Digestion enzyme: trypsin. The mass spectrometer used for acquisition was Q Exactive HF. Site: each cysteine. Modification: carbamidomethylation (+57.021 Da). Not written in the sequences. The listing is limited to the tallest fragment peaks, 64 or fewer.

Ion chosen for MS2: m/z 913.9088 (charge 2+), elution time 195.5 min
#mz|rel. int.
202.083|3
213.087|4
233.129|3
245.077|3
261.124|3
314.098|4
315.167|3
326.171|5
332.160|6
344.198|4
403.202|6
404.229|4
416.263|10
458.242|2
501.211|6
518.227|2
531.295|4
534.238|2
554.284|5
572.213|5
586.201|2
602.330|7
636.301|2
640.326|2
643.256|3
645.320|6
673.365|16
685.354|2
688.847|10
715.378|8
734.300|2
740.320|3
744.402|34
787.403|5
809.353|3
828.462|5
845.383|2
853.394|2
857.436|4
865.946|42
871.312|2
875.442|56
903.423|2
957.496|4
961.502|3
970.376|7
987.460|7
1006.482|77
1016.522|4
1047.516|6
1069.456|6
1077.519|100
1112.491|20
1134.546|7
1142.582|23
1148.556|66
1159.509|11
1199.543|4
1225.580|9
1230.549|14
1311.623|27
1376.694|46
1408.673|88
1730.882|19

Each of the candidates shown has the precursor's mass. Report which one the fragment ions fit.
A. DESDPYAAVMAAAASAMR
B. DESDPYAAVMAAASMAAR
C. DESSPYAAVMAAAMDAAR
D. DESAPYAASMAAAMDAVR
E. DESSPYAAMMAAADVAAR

E
Count the b and y ions that match: 1 for A, 1 for B, 6 for C, 2 for D and 12 for E.

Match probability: 99%
Matched peaks:
m/z 233.129: int. PY-CO
m/z 245.077: b2
m/z 261.124: int. PY
m/z 314.098: b3-H2O
m/z 332.160: int. PYA
m/z 403.202: int. PYAA
m/z 416.263: y4
m/z 531.295: y5
m/z 534.238: int. PYAAM
m/z 602.330: y6
m/z 673.365: y7
m/z 744.402: y8
m/z 857.436: y9-H2O
m/z 875.442: y9
m/z 1006.482: y10
m/z 1077.519: y11
m/z 1148.556: y12
m/z 1311.623: y13
m/z 1408.673: y14